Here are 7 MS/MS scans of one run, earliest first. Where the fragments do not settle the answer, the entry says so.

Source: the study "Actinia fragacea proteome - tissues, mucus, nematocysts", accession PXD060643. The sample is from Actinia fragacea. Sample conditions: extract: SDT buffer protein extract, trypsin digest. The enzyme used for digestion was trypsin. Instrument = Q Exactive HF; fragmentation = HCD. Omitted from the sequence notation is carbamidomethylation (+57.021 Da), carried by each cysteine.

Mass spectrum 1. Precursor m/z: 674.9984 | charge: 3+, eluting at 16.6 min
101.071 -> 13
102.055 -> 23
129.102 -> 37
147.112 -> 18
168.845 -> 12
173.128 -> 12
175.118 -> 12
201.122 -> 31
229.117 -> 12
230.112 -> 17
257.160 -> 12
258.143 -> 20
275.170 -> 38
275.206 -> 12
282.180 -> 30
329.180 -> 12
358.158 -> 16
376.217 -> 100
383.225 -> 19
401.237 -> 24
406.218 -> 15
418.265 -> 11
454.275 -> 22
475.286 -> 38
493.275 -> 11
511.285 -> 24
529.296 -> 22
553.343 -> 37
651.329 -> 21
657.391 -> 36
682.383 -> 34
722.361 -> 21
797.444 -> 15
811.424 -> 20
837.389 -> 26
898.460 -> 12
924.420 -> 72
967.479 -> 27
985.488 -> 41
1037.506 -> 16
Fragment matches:
- y1 +K, 147.112
- y2 +K, 275.206
- y6, 651.329
- y7 +A, 722.361
- y8 +D, 837.389
- y9 +S, 924.420
- y10 +I, 1037.506
- b4, 454.275
- b5 +V, 553.343
- b6 +E, 682.383
- b7 +E, 811.424
- b7 2+, 406.218
- b8 +S, 898.460
- b9 +S, 985.488
- y1-H2O, 129.102
- b9-H2O, 967.479
- int. VEE, 358.158
- imm. E, 102.055
Putative peptide: RTPVVEESSISDASSSDKK at M+1
Assignment confidence: strong
Monoisotopic mass: 2020.9913 Da; Neutral mass: 2021.973 Da (M+1 peak)

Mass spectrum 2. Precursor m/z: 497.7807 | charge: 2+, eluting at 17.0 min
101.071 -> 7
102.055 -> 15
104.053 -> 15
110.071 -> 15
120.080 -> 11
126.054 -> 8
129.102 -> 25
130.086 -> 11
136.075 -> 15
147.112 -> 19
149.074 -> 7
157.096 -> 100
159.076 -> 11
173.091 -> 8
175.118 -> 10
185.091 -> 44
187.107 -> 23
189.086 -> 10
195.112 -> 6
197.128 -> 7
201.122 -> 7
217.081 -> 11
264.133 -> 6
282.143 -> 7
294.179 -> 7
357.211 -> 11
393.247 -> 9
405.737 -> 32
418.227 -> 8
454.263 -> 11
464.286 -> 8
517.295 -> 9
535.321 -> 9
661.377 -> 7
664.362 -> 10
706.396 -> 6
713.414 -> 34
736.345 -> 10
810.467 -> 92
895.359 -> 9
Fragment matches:
- y1 +K, 147.112
- y4 +AAE, 418.227
- y5 +V, 517.295
- y7 +PV, 713.414
- y7 2+, 357.211
- y8 +P, 810.467
- y8 2+, 405.737
- y9 2+ +P, 454.263
- b2 +SP, 185.091
- b3 +P, 282.143
- y1-H2O, 129.102
- y1-NH3, 130.086
- b3-H2O, 264.133
- a2, 157.096
- int. PP, 195.112
- int. PV, 197.128
- int. PPV, 294.179
- int. PPVV, 393.247
- int. PPVVA, 464.286
- int. PPVVAA, 535.321
- imm. E, 102.055
Putative peptide: SPPPVVAAEK
Assignment confidence: very strong
Monoisotopic mass: 993.5495 Da; Neutral mass: 993.547 Da

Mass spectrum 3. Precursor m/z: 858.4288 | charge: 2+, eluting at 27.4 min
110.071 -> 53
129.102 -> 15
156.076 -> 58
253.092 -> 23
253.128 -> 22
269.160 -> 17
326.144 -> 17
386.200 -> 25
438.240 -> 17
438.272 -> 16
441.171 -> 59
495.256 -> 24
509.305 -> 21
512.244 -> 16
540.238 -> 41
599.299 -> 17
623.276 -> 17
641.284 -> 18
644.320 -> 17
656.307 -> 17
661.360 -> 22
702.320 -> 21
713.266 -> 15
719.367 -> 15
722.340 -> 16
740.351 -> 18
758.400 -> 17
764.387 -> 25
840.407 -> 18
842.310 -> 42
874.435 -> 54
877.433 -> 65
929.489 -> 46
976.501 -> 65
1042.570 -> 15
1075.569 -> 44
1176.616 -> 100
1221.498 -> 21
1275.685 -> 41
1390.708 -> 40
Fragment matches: none made
Putative peptide: no confident match
Neutral mass: 1714.843 Da

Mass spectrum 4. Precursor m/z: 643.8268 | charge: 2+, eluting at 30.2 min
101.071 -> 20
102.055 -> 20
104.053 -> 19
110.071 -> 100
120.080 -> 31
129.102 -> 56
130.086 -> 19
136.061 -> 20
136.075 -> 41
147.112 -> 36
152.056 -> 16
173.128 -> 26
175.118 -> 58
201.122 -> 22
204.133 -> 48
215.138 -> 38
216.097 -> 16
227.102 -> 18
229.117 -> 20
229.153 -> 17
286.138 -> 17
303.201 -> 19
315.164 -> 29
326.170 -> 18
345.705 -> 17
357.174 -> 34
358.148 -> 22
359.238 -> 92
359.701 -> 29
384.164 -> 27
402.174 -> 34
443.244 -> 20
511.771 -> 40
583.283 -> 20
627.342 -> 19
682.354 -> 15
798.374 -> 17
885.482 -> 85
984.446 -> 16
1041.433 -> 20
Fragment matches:
- y1 +K, 147.112
- y2 +G, 204.133
- y3 +V, 303.201
- y8, 885.482
- y8 2+, 443.244
- y9 2+ +H, 511.771
- b3 +YTH, 402.174
- b7, 798.374
- b8 +W, 984.446
- y1-H2O, 129.102
- y1-NH3, 130.086
- b3-H2O, 384.164
- int. EV-CO, 201.122
- int. PE, 227.102
- int. EV, 229.117
- int. PEV, 326.170
- int. PEVAW, 583.283
- int. PEVAWV, 682.354
- imm. E, 102.055
- imm. H, 110.071
- imm. Y, 136.075
Putative peptide: YTHPEVAWVGK
Assignment confidence: very strong
Monoisotopic mass: 1285.6455 Da; Neutral mass: 1285.639 Da

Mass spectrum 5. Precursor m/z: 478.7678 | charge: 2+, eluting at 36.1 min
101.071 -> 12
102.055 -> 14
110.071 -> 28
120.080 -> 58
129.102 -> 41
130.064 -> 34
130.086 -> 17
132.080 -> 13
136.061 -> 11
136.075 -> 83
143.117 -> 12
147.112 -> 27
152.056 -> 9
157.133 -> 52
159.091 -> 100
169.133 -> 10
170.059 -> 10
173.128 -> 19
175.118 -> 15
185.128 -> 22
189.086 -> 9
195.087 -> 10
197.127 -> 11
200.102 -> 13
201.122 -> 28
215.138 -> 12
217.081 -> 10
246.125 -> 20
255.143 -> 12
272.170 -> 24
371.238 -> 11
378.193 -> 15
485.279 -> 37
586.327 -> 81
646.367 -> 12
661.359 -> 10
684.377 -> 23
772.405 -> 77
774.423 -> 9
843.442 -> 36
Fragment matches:
- y1 +R, 175.118
- y2 +P, 272.170
- y3 +V, 371.238
- y4 +N, 485.279
- y5 +T, 586.327
- y6 +W, 772.405
- y7 +A, 843.442
- b2 +LA, 185.128
- y2-NH3, 255.143
- y6-NH3 2+, 378.193
- a2, 157.133
- int. VP-CO, 169.133
- int. VP, 197.127
- imm. W, 159.091
Putative peptide: LAWTNVPR
Assignment confidence: very strong
Monoisotopic mass: 955.5240 Da; Neutral mass: 955.521 Da

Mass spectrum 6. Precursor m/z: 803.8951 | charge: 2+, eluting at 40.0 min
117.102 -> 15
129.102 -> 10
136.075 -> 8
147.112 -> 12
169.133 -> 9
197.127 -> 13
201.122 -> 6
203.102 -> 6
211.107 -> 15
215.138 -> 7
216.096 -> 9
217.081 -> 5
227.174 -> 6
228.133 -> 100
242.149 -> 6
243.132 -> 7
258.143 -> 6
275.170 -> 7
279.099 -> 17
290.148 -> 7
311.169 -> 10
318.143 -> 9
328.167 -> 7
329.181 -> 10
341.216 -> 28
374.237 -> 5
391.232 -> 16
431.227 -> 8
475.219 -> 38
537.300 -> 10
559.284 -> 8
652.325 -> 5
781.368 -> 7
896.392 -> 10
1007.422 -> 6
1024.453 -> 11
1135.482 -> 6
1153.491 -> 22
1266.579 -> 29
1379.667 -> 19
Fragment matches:
- y1 +K, 147.112
- y2 +Q, 275.170
- y3 +V, 374.237
- y4 +Y, 537.300
- y5 +D, 652.325
- y6 +E, 781.368
- y7 +D, 896.392
- y8 +Q, 1024.453
- y9 +E, 1153.491
- y10 +L, 1266.579
- y11 +I, 1379.667
- b2 +VQ, 228.133
- b3 +I, 341.216
- y1-H2O, 129.102
- y2-NH3, 258.143
- y8-NH3, 1007.422
- y9-H2O, 1135.482
- b2-NH3, 211.107
- int. LE-CO, 215.138
- int. IL, 227.174
- int. QI, 242.149
- int. LE, 243.132
- imm. Y, 136.075
Putative peptide: VQILEQDEDYVQK
Assignment confidence: very strong
Monoisotopic mass: 1605.7886 Da; Neutral mass: 1605.776 Da

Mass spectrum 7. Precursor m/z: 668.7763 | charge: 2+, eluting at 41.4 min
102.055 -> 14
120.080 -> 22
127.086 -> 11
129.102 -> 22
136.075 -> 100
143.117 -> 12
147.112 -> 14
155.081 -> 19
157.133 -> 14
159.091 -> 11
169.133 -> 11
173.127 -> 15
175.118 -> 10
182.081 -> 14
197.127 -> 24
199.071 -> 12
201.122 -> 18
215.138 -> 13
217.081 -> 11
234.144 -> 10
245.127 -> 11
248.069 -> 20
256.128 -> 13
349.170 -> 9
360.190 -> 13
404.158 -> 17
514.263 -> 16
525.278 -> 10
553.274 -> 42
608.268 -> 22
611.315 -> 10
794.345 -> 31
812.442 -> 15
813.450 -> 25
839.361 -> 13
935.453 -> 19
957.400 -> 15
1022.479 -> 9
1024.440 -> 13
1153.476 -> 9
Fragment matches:
- y1 +K, 147.112
- y2 +S, 234.144
- y3 +D, 349.170
- y5 +CV, 608.268
- y6 +W, 794.345
- y7 +Y, 957.400
- b2 +ES, 217.081
- y1-H2O, 129.102
- b2-H2O, 199.071
- a1, 102.055
- imm. Y, 136.075
- imm. W, 159.091
Putative peptide: ESYYWCVDSK
Assignment confidence: very strong
Monoisotopic mass: 1335.5442 Da; Neutral mass: 1335.538 Da